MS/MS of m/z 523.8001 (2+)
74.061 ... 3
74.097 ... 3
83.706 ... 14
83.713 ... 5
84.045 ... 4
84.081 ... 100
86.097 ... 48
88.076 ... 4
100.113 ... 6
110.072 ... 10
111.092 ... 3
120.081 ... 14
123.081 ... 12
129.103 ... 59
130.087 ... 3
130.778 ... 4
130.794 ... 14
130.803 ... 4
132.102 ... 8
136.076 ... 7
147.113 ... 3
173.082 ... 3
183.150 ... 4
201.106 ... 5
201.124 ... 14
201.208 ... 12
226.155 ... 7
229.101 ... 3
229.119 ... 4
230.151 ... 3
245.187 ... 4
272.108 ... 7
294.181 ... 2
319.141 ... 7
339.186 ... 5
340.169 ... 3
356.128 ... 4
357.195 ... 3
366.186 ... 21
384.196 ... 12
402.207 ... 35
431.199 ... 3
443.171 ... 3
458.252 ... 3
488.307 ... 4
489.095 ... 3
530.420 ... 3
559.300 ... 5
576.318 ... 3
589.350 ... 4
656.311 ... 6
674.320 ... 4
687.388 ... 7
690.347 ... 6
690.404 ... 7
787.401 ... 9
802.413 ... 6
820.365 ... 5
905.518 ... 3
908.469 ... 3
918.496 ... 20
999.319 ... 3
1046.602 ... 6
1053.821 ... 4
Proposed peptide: KPMTTKDLL
ID confidence: secure, 99%
Calculated mass: 1045.5842 Da
Precursor mass error: +1.4 ppm
Share of listed intensity explained: 39%
Cleavages seen: 8 of 8
Protein match: General transcription factor IIF subunit 1 (GTF2F1, P35269)
Position in protein: 466-474
Taxon: Homo sapiens
Measured neutral mass: 1045.586 Da
Order not fixed by the main ion series: none
Peaks accounted for: 74.061 is immonium T; 84.081 is immonium K-NH3; 86.097 is immonium L/I; 132.102 is y1; 226.155 is b2; 245.187 is y2; 339.186 is b3-H2O; 340.169 is b3-NH3; 357.195 is b3; 431.199 is PMTT internal; 488.307 is y4; 589.350 is y5; 674.320 is PMTTKD internal; 687.388 is b6; 690.404 is y6; 802.413 is b7; 918.496 is y8

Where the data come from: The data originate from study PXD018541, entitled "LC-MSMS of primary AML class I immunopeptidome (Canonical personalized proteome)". Sample source (organism): Homo sapiens. The sample: material: leukemic blasts; clinical group: acute myeloid leukemia; extract: MHC class I peptides. These peptides were analyzed without prior protease digestion. Instrument: Q Exactive HF.